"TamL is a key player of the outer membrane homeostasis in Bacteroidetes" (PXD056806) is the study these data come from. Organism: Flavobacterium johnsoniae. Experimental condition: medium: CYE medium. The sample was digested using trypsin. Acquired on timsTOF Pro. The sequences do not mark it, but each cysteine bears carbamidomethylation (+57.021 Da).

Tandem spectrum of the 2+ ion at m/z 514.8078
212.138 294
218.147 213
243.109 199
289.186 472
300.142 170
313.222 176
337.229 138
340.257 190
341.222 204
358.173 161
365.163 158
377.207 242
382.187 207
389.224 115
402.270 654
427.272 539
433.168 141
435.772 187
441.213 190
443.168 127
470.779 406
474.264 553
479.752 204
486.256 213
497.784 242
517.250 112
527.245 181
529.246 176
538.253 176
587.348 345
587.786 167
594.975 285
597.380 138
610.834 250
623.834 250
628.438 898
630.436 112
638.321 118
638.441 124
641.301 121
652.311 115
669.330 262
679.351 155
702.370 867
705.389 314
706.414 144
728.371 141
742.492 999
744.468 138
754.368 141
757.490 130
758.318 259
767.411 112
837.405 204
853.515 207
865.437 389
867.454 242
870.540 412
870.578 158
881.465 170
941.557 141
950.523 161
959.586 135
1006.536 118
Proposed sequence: ASQNLILAAK - 99%
PTMs: none | Monoisotopic mass: 1027.6026 Da | Mass error: -1.5 ppm | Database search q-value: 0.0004 | Precursor neutral mass: 1027.601 Da | Residues whose order the peaks leave open: A1-S2, Q3-N4, A9-K10
Matched peaks:
* 218.15 = y2
* 289.19 = y3
* 340.26 = int(LIL)
* 402.27 = y4
* 435.77 = y8++
* 470.78 = y9-NH3++
* 628.44 = y6
* 853.52 = y8-NH3
* 870.54 = y8